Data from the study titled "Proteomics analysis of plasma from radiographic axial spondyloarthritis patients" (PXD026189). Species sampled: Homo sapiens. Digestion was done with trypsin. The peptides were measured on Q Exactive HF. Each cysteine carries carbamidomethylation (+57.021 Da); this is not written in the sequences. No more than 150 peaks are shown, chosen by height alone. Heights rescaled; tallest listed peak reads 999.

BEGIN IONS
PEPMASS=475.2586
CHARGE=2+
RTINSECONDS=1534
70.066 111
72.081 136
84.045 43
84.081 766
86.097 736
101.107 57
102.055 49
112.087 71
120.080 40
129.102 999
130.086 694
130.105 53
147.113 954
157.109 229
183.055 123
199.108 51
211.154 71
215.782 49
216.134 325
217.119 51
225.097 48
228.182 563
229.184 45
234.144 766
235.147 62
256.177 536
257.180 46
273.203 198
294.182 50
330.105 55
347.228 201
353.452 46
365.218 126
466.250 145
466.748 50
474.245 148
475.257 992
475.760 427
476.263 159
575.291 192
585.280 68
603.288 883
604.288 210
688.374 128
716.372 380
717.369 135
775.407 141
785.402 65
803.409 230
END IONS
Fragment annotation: 147.113 y(1) | 234.144 y(2) | 347.228 y(3) | 256.177 b(2) | 603.288 b(4) | 716.372 b(5) | 803.409 b(6) | 129.102 y(1)-H2O | 130.086 y(1)-NH3 | 216.134 y(2)-H2O | 217.119 y(2)-NH3 | 585.280 b(4)-H2O | 228.182 a(2) | 575.291 a(4) | 688.374 a(5) | 775.407 a(6) | 466.250 prec-H2O++ | 475.257 prec++ | 72.081 imm. V | 84.045 imm. E-H2O | 84.081 imm. K-NH3 | 86.097 imm. L/I | 101.107 imm. K | 102.055 imm. E | 112.087 imm. R-NH3 | 130.105 y(1)-H2O 13C | 229.184 a(2) 13C | 235.147 y(2) 13C | 257.180 b(2) 13C | 466.748 prec-H2O++ 13C | 475.760 prec++ 13C | 476.263 prec++ 13C2 | 604.288 b(4) 13C | 717.369 b(5) 13C
Ranked matches:
1. RVW[Dioxidation]ELSK	85%
2. another sequence or form	15%
PTMs: dioxidation on W3
Chemical formula: C42H68N12O13
Theoretical neutral mass: 948.5029 Da
Share of listed intensity explained: 89%
Cleavages seen: 4 of 6
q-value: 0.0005
Observed mass: 948.503 Da
Stretches of unproven order: R1-V2, W3-E4